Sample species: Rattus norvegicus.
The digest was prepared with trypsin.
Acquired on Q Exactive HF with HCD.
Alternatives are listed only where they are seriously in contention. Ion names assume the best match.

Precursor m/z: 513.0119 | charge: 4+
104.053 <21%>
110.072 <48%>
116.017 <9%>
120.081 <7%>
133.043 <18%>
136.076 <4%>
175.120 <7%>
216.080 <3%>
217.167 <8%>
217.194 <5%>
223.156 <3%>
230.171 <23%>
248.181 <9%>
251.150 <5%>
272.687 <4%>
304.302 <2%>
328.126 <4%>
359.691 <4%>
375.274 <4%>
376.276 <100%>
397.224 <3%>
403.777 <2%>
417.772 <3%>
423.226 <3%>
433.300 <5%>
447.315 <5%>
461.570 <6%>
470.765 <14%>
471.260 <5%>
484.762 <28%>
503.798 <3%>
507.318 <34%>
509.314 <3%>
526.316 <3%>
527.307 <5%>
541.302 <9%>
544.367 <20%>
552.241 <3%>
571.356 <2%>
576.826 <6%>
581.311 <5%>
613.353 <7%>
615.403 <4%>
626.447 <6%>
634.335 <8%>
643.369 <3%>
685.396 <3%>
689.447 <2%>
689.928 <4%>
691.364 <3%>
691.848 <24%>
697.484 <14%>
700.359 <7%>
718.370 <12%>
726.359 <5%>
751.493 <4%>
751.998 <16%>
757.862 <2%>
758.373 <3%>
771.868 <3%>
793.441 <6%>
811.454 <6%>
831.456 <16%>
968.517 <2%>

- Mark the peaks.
  376.276 is y1 +K(tmt), 507.318 is y2 +M, 581.311 is b3 +(tmt)-YST, 718.370 is b4 +H, 359.691 is b4²⁺, 831.456 is b5 +L, 968.517 is b6 +H, 484.762 is b6²⁺, 541.302 is b7²⁺ +L, 576.826 is b8²⁺ +A, 634.335 is b9²⁺ +D, 423.226 is b9³⁺, 691.848 is b10²⁺ +D, 461.570 is b10³⁺, 771.868 is b11²⁺ +C(cam), 726.359 is y10-NH3²⁺, 700.359 is b4-H2O, 223.156 is internal HL-CO, 251.150 is internal HL, 104.053 is M immonium, 110.072 is H immonium, 133.043 is C(cam) immonium, 136.076 is Y immonium, 230.171 is cleaved tag

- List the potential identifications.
  1) (tmt)-YSTHLHLADDC(cam)MK(tmt) (prob. 99%)
Probable second peptide in the scan: (tmt)-APQSPTLAPAK(tmt)/3 at m/z 513.65, with 447.315 is y2, 526.316 is b3, 544.367 is y3, 613.353 is b4, 615.403 is y4, 811.454 is b6